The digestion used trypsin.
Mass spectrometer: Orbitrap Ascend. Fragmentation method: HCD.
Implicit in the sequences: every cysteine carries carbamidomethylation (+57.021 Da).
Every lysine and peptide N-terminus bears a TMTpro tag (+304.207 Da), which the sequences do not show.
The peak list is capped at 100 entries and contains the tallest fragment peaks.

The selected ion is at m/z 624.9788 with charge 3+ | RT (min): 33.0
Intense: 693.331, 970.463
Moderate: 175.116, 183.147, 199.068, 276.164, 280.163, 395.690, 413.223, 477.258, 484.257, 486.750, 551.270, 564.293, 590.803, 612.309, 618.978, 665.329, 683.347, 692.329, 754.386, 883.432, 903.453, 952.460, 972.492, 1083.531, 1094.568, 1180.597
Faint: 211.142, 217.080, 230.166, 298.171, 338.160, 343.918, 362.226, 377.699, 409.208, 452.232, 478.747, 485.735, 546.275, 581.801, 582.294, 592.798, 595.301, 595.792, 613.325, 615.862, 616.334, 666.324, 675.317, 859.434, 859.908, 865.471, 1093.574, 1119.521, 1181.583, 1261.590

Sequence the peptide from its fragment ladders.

Charge 3+ and m/z 624.9788 put the neutral mass of the precursor at 1871.915 Da.

y series, C-terminal end first, starting from the mass of water plus a proton (19.018):
y1 175.116: +156.098 = R
y2 276.164: +101.048 = T
y3 413.223: +137.059 = H
y4 484.257: +71.034 = A
y5 612.309: +128.052 = Q
y6 683.347: +71.038 = A
y7 754.386: +71.039 = A
y8 883.432: +129.046 = E
y9 970.463: +87.031 = S
y11 1180.597: +210.134 = maybe L/I + P; order not shown
Beyond the last y ion, up to the whole peptide (MH+): 692.32 = residues left unassigned

b ladder, starting at 1.007 for a proton, read from the N-terminus:
b2 477.258: +476.251 = maybe D + G, after taking off the terminal +304.21; order not shown
b3 564.293: +87.035 = S
b4 693.331: +129.038 = E

Sequence with mass gaps: [gap 476.251]SE[gap 210.134]SEAAQAHTR.

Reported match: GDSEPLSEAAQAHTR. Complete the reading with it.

476.251: [TMTpro]-GD, 476.256 by calculation
210.134: PL, 210.137 by calculation
Whole peptide: calculated 1871.930 Da, measured 1871.915.

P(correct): 99%
Annotated peaks: 175.116 (y1); 276.164 (y2); 413.223 (y3); 484.257 (y4); 612.309 (y5); 683.347 (y6); 754.386 (y7); 377.699 (y7++); 883.432 (y8); 970.463 (y9); 485.735 (y9++); 1180.597 (y11); 590.803 (y11++); 477.258 (b2); 564.293 (b3); 693.331 (b4); 666.324 (y6-NH3); 952.460 (y9-H2O); 581.801 (y11-H2O++); 582.294 (y11-NH3++); 546.275 (b3-H2O); 675.317 (b4-H2O); 972.492 (b7-H2O); 618.978 (prec-H2O+++); 183.147 (int. PL-CO); 199.068 (int. SE-H2O); 211.142 (int. PL); 217.080 (int. SE)